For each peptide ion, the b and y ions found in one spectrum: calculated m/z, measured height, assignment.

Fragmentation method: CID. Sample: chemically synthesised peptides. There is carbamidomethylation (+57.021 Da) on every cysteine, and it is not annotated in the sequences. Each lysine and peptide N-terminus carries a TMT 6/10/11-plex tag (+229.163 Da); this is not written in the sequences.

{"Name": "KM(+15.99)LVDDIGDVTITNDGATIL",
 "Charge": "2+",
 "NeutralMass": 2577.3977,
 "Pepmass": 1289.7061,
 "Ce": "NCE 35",
 "MZ": [474.292,587.428,589.319,703.362,734.464,780.939,804.410,831.463,847.548,888.005,917.494,938.529,946.616,995.550,1018.542,1053.064,1061.643,1081.574,1117.610,1167.617,1176.670,1224.159,1232.637,1289.658,1346.775,1402.742,1461.802,1517.769,1560.871,1661.918,1731.865,1775.002,1876.050,1990.093,1991.984],
 "abundance": [0.010,0.150,0.180,0.030,0.060,0.190,0.090,0.200,0.130,0.220,0.020,0.150,0.170,0.250,0.060,1.000,0.670,0.220,0.900,0.380,0.880,0.280,0.040,0.120,0.080,0.090,0.590,0.030,0.410,0.150,0.030,0.340,0.070,0.030,0.010],
 "label": ["y5","b1","y6","y7","b2","b10++","y8","b11++","b3","b12++","y9","b13++","b4","b14++","y10","b15++","b5","b16++","y11","b18++","b6","b19++","y12","y13","b8","y14","b9","y15","b10","b11","y17","b12","b13","b14","y19"]}

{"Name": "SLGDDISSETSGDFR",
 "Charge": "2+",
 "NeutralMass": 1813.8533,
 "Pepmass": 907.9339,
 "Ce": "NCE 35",
 "MZ": [317.202,322.187,430.286,487.308,494.236,549.757,581.268,602.335,664.784,682.315,717.362,811.358,830.446,898.390,917.478,985.422,1004.510,1098.506,1133.552,1213.533,1234.600,1321.632,1328.560,1378.654,1385.582,1493.680,1498.666,1640.749],
 "abundance": [0.040,0.500,0.070,0.030,0.010,0.010,0.020,0.400,0.020,0.150,0.560,0.040,0.120,0.420,0.050,0.140,0.040,0.510,0.150,0.380,0.050,0.030,0.030,0.020,0.120,1.000,0.060,0.050],
 "label": ["b1","y2","b2","b3","y4","y10++","y5","b4","y12++","y6","b5","y7","b6","y8","b7","y9","b8","y10","b9","y11","b10","b11","y12","b12","y13","b13","y14","b14"]}

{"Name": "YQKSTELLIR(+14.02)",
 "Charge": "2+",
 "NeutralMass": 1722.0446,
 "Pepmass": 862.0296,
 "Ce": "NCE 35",
 "MZ": [302.219,393.234,415.303,521.292,528.387,533.818,598.340,601.887,654.882,657.429,665.916,711.424,758.477,767.966,845.509,878.550,965.582,1066.630,1195.672,1202.767,1308.756,1330.826,1421.840,1534.925],
 "abundance": [0.010,0.050,0.020,0.040,0.180,0.030,0.160,0.030,0.600,0.050,0.080,1.000,0.050,0.500,0.100,0.040,0.030,0.020,0.170,0.040,0.070,0.050,0.100,0.140],
 "label": ["y2","b1","y3","b2","y4","b5++","b6++","y8++","b7++","y5","y9++","b8++","y6","b9++","y7","b3","b4","b5","b6","y8","b7","y9","b8","b9"]}

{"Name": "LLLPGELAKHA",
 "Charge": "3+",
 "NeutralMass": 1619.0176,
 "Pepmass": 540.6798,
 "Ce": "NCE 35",
 "MZ": [227.114,292.690,328.208,343.254,384.750,449.271,456.338,477.782,526.309,569.422,582.851,584.372,639.393,655.409,697.463,723.497,768.493,852.539,965.623,1036.660,1051.610],
 "abundance": [0.100,0.030,0.050,0.030,0.180,0.020,0.070,0.020,0.120,0.250,0.020,0.120,0.020,0.100,1.000,0.050,0.030,0.210,0.030,0.020,0.020],
 "label": ["y2","y3++","y4++","b1","y5++","y6++","b2","y7++","y8++","b3","y9++","y3","y10++","y4","b9++","b5","y5","b6","b7","b8","y8"]}

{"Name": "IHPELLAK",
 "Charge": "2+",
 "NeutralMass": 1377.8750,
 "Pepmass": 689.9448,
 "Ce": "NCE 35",
 "MZ": [343.254,376.276,447.313,450.292,480.313,518.821,560.397,577.366,673.481,706.409,802.524,819.493,899.576,932.577,1003.614,1036.635],
 "abundance": [0.310,0.130,0.130,0.030,0.510,0.140,0.090,0.010,0.150,0.060,0.090,0.050,1.000,0.080,0.090,0.360],
 "label": ["b1","y1","y2","y6++","b2","y7++","y3","b3","y4","b4","y5","b5","y6","b6","b7","y7"]}

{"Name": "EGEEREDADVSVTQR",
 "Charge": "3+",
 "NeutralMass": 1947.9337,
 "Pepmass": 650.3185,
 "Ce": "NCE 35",
 "MZ": [252.150,295.666,345.201,359.213,402.714,404.225,416.234,438.233,480.235,503.294,537.749,545.277,573.267,590.326,630.781,638.318,674.319,680.315,689.394,702.839,723.831,773.365,795.871,804.421,823.889,875.458,887.918,990.485,1074.490,1119.528],
 "abundance": [0.010,0.010,0.010,0.090,0.040,0.030,0.110,0.020,0.070,0.060,0.840,0.500,0.100,0.260,1.000,0.340,0.080,0.100,0.670,0.700,0.110,0.130,0.090,0.050,0.090,0.470,0.180,0.040,0.020,0.040],
 "label": ["y4++","y5++","y6++","b1","y7++","y3","b2","y8++","b6++","y4","b7++","b3","b8++","y5","b9++","y11++","b4","b10++","y6","y12++","b11++","b12++","y14++","y7","b13++","y8","b14++","y9","b7","y10"]}

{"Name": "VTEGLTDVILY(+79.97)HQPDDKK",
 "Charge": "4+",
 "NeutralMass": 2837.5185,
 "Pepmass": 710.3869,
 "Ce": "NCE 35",
 "MZ": [283.525,329.239,367.270,376.276,396.904,424.784,430.286,442.591,482.297,523.601,530.824,559.329,561.295,594.853,598.990,616.350,632.013,663.383,670.355,704.038,729.434,733.534,741.732,760.740,784.897,803.754,821.757,825.921,830.482,837.436,841.439,848.561,889.950,897.981,938.476,945.509,947.516,963.588,995.990,1005.029,1044.578,1053.503,1055.553,1060.640,1140.606,1157.661,1188.699,1205.127,1270.746,1513.775],
 "abundance": [0.010,0.050,0.410,0.380,0.030,0.490,0.080,0.060,0.060,0.210,1.000,0.160,0.450,0.210,0.550,0.370,0.270,0.620,0.200,0.010,0.200,0.150,0.040,0.060,0.270,0.050,0.090,0.070,0.090,0.080,0.380,0.190,0.530,0.210,0.030,0.640,0.200,0.030,0.320,0.050,0.430,0.150,0.050,0.130,0.020,0.200,0.010,0.010,0.060,0.030],
 "label": ["y3+++","b1","y2++","y1","y6+++","y3++","b2","y7+++","y4++","y8+++","y5++","b3","y9+++","y6++","y10+++","b4","y11+++","y7++","y12+++","y13+++","b5","y2","y14+++","y15+++","y8++","y16+++","b17+++","b12++","b6","y17+++","y9++","y3","b13++","y10++","b14++","b7","y11++","y4","b15++","y12++","b8","b16++","y13++","y5","y15++","b9","y6","y16++","b10","b11"]}

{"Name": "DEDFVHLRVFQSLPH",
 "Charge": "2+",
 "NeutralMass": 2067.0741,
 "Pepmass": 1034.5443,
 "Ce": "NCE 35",
 "MZ": [345.197,453.246,474.240,492.275,543.277,548.817,581.304,589.267,617.346,621.327,670.862,728.373,736.335,740.415,744.396,797.928,808.425,827.441,835.404,851.941,862.449,908.483,957.010,972.462,983.542,1085.547,1096.626,1233.685,1241.648,1332.754,1340.716,1479.822,1487.784,1594.849,1615.843,1702.875,1723.891,1815.959,1913.012],
 "abundance": [0.050,0.060,0.080,0.020,0.040,0.020,0.030,0.410,0.060,0.050,0.040,0.080,0.140,0.020,0.030,0.070,0.160,0.020,0.190,0.340,0.230,1.000,0.740,0.340,0.130,0.070,0.110,0.260,0.040,0.020,0.040,0.310,0.070,0.040,0.070,0.040,0.050,0.280,0.080],
 "label": ["b1","y4","b2","y8++","b7++","y9++","y5","b3","y10++","b8++","b9++","y6","b4","y12++","b10++","y13++","b11++","y7","b5","b12++","y14++","b13++","b14++","b6","y8","b7","y9","y10","b8","y11","b9","y12","b10","y13","b11","b12","y14","b13","b14"]}

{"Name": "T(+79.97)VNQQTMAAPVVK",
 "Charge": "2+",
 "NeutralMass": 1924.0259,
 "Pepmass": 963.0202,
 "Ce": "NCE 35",
 "MZ": [587.347,671.465,742.502,813.540,944.580],
 "abundance": [0.010,0.030,1.000,0.010,0.140],
 "label": ["y9++","y4","y5","y6","y7"]}

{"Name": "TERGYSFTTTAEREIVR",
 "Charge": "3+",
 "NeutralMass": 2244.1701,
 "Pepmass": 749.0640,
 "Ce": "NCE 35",
 "MZ": [331.218,337.195,387.271,460.260,462.243,487.275,516.314,535.777,537.799,586.301,588.323,616.362,636.825,661.857,672.415,673.383,687.349,705.373,722.867,786.904,787.388,801.458,815.415,836.446,865.439,893.466,923.478,929.960,957.987,973.543,986.502,1036.036,1171.594,1322.706,1573.770],
 "abundance": [0.022,0.239,0.152,0.130,0.022,0.043,0.065,0.022,0.043,0.022,0.022,0.065,0.109,0.043,0.065,0.043,0.087,0.239,0.500,0.065,0.196,0.043,0.261,0.065,0.087,0.196,0.022,0.370,0.065,0.043,0.304,1.000,0.022,0.022,0.043],
 "label": ["b1","b4++","y3","b2","b6++","y8++","y4","b7++","y9++","b8++","y10++","b3","b9++","y11++","y5","b4","b10++","y12++","b11++","y13++","b12++","y6","y14++","b5","b13++","y15++","b6","b14++","y16++","y8","b15++","b16++","b8","y11","b12"]}

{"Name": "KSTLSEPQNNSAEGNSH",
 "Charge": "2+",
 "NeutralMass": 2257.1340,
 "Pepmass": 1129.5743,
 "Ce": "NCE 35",
 "MZ": [414.173,543.216,587.428,614.253,665.393,674.460,701.285,722.414,742.324,775.508,779.435,815.328,822.951,858.470,888.592,922.991,929.371,951.502,975.624,1008.524,1052.040,1104.667,1154.482,1283.525,1329.778,1370.557,1443.821,1483.641,1557.864,1644.896,1671.720,1715.933,1844.975,1901.997],
 "abundance": [0.030,0.030,0.120,0.040,0.020,0.040,0.070,0.070,0.010,0.090,0.070,0.080,0.030,0.030,0.160,0.270,0.070,0.090,0.170,0.440,0.510,1.000,0.440,0.020,0.100,0.080,0.110,0.020,0.070,0.050,0.060,0.080,0.090,0.020],
 "label": ["y4","y5","b1","y6","b8++","b2","y7","b9++","y14++","b3","b10++","y8","b11++","b12++","b4","b13++","y9","b14++","b5","b15++","b16++","b6","y11","y12","b8","y13","b9","y14","b10","b11","y16","b12","b13","b14"]}

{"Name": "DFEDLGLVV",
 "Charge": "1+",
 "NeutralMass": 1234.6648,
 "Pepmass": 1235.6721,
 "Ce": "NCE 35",
 "MZ": [345.197,492.266,621.308,736.335,849.419,906.441,1019.525,1118.593],
 "abundance": [0.010,0.040,0.120,0.780,0.300,0.690,1.000,0.900],
 "label": ["b1","b2","b3","b4","b5","b6","b7","b8"]}

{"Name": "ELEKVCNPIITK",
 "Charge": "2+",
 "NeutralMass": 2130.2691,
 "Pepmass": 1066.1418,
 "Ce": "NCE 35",
 "MZ": [359.213,376.276,457.797,472.297,477.323,587.347,590.407,601.339,609.352,666.373,703.492,714.900,765.976,771.442,800.544,827.984,830.497,878.508,887.039,914.587,958.597,1074.618,1173.686,1217.696,1331.739,1428.792,1530.944,1541.876,1654.960,1659.987,1756.008,1773.071],
 "abundance": [0.160,0.440,0.060,0.080,0.650,0.020,0.430,0.210,0.080,0.420,0.110,0.430,0.460,0.630,1.000,0.270,0.250,0.270,0.930,0.390,0.830,0.240,0.390,0.150,0.940,0.130,0.180,0.470,0.520,0.080,0.110,0.120],
 "label": ["b1","y1","y6++","b2","y2","y8++","y3","b3","b6++","b7++","y4","b8++","y9++","b9++","y5","b10++","y10++","b11++","y11++","y6","b4","y7","y8","b6","b7","b8","y9","b9","b10","y10","b11","y11"]}